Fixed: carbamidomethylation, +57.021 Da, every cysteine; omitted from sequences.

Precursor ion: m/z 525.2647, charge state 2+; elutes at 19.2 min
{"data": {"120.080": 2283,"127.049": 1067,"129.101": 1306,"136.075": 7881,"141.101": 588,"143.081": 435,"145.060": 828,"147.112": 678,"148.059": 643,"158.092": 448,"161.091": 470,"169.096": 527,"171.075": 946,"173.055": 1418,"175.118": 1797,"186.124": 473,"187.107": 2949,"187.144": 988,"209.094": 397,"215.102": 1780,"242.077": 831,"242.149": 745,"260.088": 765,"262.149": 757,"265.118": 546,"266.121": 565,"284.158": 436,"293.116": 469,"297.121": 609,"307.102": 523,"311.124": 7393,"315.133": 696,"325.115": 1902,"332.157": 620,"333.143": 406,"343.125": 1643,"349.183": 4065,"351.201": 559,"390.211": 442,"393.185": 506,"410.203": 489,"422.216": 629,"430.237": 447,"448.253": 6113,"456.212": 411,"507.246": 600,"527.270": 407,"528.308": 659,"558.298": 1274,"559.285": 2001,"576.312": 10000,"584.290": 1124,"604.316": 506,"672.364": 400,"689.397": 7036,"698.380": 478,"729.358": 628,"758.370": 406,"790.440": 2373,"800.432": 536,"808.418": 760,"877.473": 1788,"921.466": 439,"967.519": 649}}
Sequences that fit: {"GDSTLQVSSR": "high"}
Mods: none
Chemical formula: C41H72N14O18
Monoisotopic mass: 1048.5149 Da
Precursor error: -0.1 ppm
Explained intensity: 53%
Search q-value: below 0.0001
Source protein: Protein LYRIC (Mtdh, Q80WJ7)
Position in protein: 264-273
Taxon: Mus musculus
Precursor neutral mass: 1048.515 Da
Order not shown by the fragments: G1-D2
Annotated peaks: 175.118 = y1; 262.149 = y2; 349.183 = y3; 448.253 = y4; 576.312 = y5; 689.397 = y6; 790.440 = y7; 877.473 = y8; 173.055 = b2; 260.088 = b3; 158.092 = y1-NH3; 332.157 = y3-NH3; 430.237 = y4-H2O; 558.298 = y5-H2O; 559.285 = y5-NH3; 672.364 = y6-NH3; 242.077 = b3-H2O; 343.125 = b4-H2O; 456.212 = b5-H2O; 145.060 = a2; 169.096 = internal VS-H2O; 187.107 = internal VS; 242.149 = internal LQ

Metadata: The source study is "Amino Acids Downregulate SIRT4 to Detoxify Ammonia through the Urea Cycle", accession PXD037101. Taxonomy: Mus musculus. The sample: material: liver; extract: carbamyl-lysine peptide immunoenrichment. Digestion was done with trypsin. MS instrument: Orbitrap Fusion Lumos | fragmentation: HCD.